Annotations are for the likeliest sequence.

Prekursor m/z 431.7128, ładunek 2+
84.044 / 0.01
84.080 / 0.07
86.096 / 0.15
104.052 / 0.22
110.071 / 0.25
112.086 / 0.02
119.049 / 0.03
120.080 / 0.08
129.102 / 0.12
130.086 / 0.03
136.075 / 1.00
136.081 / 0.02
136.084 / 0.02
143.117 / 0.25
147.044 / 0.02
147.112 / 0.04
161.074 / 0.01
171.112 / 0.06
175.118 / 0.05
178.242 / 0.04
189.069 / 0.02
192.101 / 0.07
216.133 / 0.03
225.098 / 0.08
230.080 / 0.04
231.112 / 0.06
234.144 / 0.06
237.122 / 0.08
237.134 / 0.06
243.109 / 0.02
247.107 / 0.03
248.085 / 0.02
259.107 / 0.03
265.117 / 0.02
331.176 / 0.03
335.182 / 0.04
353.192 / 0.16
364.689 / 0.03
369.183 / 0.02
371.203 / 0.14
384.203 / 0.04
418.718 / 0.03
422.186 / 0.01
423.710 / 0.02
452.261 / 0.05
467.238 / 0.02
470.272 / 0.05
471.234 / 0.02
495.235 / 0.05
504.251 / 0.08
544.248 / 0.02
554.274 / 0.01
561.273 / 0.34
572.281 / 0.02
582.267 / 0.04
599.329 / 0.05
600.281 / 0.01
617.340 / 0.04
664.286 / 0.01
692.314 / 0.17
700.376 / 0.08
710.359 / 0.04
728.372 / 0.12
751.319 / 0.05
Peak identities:
175.118  y1 +R
504.251  y5
561.273  y6 +G
692.314  y7 +M
171.112  b2 +GI
544.248  y6-17
143.117  a2
86.096  imm L/I
104.052  imm M
112.086  imm R-17
Candidate peptides:
* GIMGAGSNR (95%)
Molecular formula: C33H59N13O12S | Calculated mass: 861.4127 Da | Precursor error: -1.9 ppm | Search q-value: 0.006 | Neutral mass: 861.411 Da | Stretches of unproven order: G1-I2, A5-N8

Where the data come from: Sample organism: Prevotella intermedia ATCC 25611 = DSM 20706. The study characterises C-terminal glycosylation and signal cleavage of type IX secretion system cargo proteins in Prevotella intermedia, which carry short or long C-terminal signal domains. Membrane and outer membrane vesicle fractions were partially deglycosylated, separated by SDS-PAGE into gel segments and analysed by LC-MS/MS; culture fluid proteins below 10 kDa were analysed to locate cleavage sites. Proteins were proteolysed with trypsin. Mass spectrometer Orbitrap Fusion Lumos, fragmentation HCD.